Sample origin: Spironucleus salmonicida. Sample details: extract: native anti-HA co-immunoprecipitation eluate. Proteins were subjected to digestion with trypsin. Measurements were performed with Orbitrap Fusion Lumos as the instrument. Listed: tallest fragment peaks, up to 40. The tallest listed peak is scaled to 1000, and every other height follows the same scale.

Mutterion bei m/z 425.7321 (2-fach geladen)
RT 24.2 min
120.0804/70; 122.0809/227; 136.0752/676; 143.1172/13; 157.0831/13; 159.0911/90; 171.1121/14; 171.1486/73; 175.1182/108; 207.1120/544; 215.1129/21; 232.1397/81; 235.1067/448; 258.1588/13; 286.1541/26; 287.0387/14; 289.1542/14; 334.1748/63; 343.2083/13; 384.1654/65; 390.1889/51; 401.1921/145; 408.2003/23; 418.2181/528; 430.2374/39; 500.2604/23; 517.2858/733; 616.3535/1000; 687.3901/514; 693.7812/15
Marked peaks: 175.12 is y1 +R, 232.14 is y2 +G, 418.22 is y3 +W, 517.29 is y4 +V, 616.35 is y5 +V, 687.39 is y6 +A, 235.11 is b2 +YA, 334.17 is b3 +V, 215.11 is y2-NH3, 401.19 is y3-NH3, 500.26 is y4-NH3, 207.11 is a2, 143.12 is AV-CO internal, 171.11 is AV internal, 258.16 is VW-CO internal, 286.15 is VW internal, 136.08 is imm Y, 159.09 is imm W
Assignment: YAVVWGR
P(correct): 99%
Mods: none | Explained intensity: 89% | Protein: Developmentally regulated GTP-binding protein 1 (SS50377_16260, V6LHB3) | Taxon: Spironucleus salmonicida | Neutral mass: 849.450 Da | Residues the ladder does not order: none